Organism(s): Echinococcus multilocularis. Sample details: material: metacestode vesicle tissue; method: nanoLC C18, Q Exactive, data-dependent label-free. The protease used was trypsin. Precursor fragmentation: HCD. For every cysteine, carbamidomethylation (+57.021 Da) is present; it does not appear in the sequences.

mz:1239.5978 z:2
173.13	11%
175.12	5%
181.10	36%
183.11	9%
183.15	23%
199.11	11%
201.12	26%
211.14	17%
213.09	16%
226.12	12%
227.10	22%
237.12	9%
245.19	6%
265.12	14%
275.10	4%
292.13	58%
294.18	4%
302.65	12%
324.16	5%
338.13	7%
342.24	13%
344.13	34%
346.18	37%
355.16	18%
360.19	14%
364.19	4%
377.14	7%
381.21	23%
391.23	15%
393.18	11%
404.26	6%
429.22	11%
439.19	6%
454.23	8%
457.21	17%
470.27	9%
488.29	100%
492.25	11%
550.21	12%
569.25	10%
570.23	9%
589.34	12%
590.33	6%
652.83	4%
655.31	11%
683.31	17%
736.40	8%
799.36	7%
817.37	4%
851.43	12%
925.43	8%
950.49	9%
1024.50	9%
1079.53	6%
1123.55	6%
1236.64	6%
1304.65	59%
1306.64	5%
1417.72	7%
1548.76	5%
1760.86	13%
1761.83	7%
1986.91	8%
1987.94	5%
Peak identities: 294.18 y2 +FK, 391.23 y3 +P, 488.29 y4 +P, 589.34 y5 +T, 736.40 y6 +F, 851.43 y7 +D, 950.49 y8 +V, 1079.53 y9 +E, 1304.65 y11 +PQ, 652.83 y11^2+, 1417.72 y12 +L, 1548.76 y13 +M, 1760.86 y15 +PD, 1986.91 y17 +PE, 201.12 b2 +VT, 364.19 b3 +Y, 492.25 b4 +Q, 470.27 y4-18, 183.11 b2-18, 346.18 b3-18, 173.13 a2, 324.16 internal-PEP, 344.13 internal-PDM, 355.16 internal-QPE, 393.18 internal-TYQ, 454.23 internal-PQEV, 457.21 internal-PDML, 569.25 internal-PQEVD, 570.23 internal-PEPDM, 683.31 internal-PEPDML
Putative peptide: VTYQPEPDMLPQEVDFTPPFK (0.99)
Modified residues: none
Theoretical neutral mass: 2477.1825 Da
Precursor error: -0.6 ppm
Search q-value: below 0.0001
From protein: Lysine--tRNA ligase (A0A068Y2T6)
Position in protein: 346-366
Stretches of unproven order: V1-T2, P5-E6, P7-D8, P11-Q12, F20-K21